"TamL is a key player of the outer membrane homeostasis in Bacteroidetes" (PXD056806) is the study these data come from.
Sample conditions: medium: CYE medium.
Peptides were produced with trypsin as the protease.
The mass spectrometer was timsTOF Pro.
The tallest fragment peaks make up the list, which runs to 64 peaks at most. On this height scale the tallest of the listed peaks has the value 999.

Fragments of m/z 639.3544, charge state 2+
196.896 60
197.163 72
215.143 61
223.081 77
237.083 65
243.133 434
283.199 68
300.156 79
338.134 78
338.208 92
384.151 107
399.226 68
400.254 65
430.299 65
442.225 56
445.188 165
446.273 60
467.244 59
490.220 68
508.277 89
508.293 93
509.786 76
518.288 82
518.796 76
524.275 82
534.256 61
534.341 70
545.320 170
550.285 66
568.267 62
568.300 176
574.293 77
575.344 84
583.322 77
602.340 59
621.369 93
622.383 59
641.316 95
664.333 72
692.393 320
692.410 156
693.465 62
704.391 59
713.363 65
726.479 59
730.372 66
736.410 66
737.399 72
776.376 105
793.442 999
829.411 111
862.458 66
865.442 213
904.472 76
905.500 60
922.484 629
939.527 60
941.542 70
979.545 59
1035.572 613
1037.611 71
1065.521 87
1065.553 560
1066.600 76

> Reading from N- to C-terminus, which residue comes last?
Lysine, K.

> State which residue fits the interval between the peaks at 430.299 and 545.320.
The gap equals 115.021 and corresponds to aspartate (D), which has a residue mass of 115.027.

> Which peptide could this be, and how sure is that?
EILETFDGLIK 99%

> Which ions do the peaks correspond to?
430.299 = y4+; 545.320 = y5+; 692.393 = y6+; 793.442 = y7+; 922.484 = y8+; 1035.572 = y9+; 518.288 = y9++; 243.133 = b2+; 904.472 = y8-H2O+; 338.208 = b3-H2O+; 467.244 = b4-H2O+; 568.300 = b5-H2O+

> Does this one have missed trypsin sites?
No missed cleavages.

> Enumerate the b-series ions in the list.
b2.